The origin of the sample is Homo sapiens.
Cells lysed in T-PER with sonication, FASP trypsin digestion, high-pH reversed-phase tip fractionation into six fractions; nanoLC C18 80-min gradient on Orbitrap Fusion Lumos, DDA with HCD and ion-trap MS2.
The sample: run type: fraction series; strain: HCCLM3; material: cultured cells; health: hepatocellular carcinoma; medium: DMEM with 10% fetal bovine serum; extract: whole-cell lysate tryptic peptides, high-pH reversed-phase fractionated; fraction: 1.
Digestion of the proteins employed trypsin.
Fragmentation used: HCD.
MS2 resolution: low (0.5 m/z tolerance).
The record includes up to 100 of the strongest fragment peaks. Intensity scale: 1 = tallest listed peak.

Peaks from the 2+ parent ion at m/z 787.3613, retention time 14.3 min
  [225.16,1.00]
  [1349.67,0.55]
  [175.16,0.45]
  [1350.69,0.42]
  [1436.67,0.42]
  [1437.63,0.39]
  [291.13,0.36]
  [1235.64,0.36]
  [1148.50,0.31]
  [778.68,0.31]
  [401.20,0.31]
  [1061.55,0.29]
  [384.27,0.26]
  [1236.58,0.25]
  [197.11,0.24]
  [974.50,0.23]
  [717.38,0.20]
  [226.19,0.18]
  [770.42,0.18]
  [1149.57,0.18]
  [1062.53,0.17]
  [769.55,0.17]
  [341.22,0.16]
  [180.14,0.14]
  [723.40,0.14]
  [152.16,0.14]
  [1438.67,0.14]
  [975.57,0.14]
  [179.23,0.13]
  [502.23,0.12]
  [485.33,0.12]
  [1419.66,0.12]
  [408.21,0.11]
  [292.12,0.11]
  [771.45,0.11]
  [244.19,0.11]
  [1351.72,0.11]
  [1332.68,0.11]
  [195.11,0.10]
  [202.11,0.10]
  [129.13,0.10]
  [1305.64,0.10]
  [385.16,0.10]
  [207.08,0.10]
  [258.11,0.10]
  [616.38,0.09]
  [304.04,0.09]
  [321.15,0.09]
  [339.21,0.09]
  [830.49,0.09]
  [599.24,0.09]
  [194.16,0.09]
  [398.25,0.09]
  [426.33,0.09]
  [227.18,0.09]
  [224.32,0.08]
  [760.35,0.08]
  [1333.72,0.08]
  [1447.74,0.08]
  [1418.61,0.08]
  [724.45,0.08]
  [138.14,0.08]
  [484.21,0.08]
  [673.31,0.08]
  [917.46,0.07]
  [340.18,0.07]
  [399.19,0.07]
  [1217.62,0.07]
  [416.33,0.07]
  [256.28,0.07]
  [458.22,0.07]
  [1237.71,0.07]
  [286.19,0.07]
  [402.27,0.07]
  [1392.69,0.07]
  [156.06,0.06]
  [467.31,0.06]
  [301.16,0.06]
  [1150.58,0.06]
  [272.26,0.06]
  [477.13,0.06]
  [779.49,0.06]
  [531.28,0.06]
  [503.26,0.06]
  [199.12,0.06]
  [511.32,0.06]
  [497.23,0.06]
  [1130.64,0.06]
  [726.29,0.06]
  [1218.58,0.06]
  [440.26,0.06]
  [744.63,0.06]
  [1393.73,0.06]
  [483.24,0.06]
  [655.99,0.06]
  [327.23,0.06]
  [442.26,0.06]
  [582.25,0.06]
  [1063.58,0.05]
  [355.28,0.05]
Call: HSNSSSGSLTNTPER 0.99
Modifications: none
Molecular formula: C61H100N22O27
Calculated monoisotopic mass: 1572.7128 Da
Explained intensity: 60%
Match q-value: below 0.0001
Protein's organism: Homo sapiens
Peaks accounted for:
- 175.16: y1
- 197.11: a2
- 207.08: b2-H2O
- 225.16: b2
- 286.19: y2-H2O
- 304.04: y2
- 321.15: b3-H2O
- 339.21: b3
- 384.27: y3-NH3
- 398.25: a4
- 401.20: y3
- 402.27: y3 13C
- 408.21: b4-H2O
- 426.33: b4
- 484.21: y4-H2O
- 485.33: a5 or y4-NH3
- 502.23: y4
- 531.28: y10^2
- 582.25: b6-H2O
- 599.24: y5-NH3
- 616.38: y5
- 717.38: y6
- 726.29: b8-H2O
- 778.68: precursor-H2O^2
- 830.49: y7
- 917.46: y8
- 974.50: y9
- 975.57: y9 13C
- 1061.55: y10
- 1062.53: y10 13C
- 1130.64: y11-H2O
- 1148.50: y11
- 1149.57: y11 13C
- 1217.62: y12-H2O
- 1235.64: y12
- 1236.58: y12 13C
- 1349.67: y13
- 1350.69: y13 13C
- 1419.66: y14-NH3
- 1436.67: y14
- 1437.63: y14 13C